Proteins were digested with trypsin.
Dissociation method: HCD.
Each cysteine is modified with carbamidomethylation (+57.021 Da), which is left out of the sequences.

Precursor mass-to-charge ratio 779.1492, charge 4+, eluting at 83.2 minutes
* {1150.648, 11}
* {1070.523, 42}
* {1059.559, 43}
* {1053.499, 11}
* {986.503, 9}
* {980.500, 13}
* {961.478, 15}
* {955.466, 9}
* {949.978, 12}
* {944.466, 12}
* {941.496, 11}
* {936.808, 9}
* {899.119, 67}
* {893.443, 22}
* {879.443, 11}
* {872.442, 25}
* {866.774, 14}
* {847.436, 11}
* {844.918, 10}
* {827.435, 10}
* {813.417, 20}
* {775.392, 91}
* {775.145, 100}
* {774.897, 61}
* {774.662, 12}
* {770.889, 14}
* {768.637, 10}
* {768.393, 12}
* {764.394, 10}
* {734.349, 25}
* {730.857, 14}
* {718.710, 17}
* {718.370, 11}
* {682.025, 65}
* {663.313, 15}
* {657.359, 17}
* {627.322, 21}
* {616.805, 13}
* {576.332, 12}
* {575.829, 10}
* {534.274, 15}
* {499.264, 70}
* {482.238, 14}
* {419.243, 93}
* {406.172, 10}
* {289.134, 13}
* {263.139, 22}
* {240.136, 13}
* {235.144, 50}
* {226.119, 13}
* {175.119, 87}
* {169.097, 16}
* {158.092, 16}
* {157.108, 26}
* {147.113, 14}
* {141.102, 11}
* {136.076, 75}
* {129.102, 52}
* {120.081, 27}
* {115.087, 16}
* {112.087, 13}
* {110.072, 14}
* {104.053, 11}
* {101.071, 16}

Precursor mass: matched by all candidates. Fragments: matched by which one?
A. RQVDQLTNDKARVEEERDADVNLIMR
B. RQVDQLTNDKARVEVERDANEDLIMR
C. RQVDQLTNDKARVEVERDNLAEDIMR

Choice C (RQVDQLTNDKARVEVERDNLAEDIMR).

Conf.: 99%
Marked peaks:
- y1, 175.12
- y3, 419.24
- y4, 534.27
- y5, 663.31
- y6, 734.35
- y7, 847.44
- y8, 961.48
- y10++, 616.81
- y12++, 730.86
- y14++, 844.92
- y17+++, 682.03
- y22+++, 872.44
- y25+++, 986.50
- b4, 499.26
- b5, 627.32
- b9, 1070.52
- b14++, 827.44
- b16++, 941.50
- b18+++, 718.37
- b23+++, 899.12
- b24+++, 936.81
- b25+++, 980.50
- y1-H2O, 157.11
- y1-NH3, 158.09
- y2-NH3, 289.13
- y16-NH3++, 949.98
- b4-NH3, 482.24
- b9-NH3, 1053.50
- precursor-NH3++++, 774.90
- Q immonium, 101.07
- M immonium, 104.05
- R-NH3 immonium, 112.09
- b18+++ iso1, 718.71
- precursor-NH3++++ iso1, 775.15
- precursor-NH3++++ iso2, 775.39